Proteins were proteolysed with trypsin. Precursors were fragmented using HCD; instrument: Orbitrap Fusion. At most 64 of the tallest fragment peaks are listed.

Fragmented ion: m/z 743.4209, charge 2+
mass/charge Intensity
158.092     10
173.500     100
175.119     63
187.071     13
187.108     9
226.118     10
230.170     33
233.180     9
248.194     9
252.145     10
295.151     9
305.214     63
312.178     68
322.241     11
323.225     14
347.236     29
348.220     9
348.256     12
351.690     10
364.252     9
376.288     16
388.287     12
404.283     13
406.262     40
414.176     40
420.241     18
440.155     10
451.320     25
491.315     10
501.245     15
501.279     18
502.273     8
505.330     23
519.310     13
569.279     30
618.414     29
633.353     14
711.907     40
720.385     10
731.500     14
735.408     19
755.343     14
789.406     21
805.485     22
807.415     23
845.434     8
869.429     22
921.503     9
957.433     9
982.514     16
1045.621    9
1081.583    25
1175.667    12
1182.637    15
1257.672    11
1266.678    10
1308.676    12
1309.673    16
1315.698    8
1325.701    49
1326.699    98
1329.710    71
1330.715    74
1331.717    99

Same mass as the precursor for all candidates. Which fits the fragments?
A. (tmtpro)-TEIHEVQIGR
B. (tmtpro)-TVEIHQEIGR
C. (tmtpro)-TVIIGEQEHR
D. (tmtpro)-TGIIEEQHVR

(tmtpro)-TVIIGEQEHR, listed as C. b and y ions matched in the spectrum: 2 for A, 3 for B, 9 for C and 2 for D.

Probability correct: 0.99
Peaks accounted for: 312.178 = y2; 305.214 = cleaved tag; 175.119 = y1; 406.262 = b1; 569.279 = y4; 618.414 = b3; 505.330 = b2; 755.343 = y6; 731.500 = b4; 158.092 = y1-NH3; 1045.621 = b7; 295.151 = y2-NH3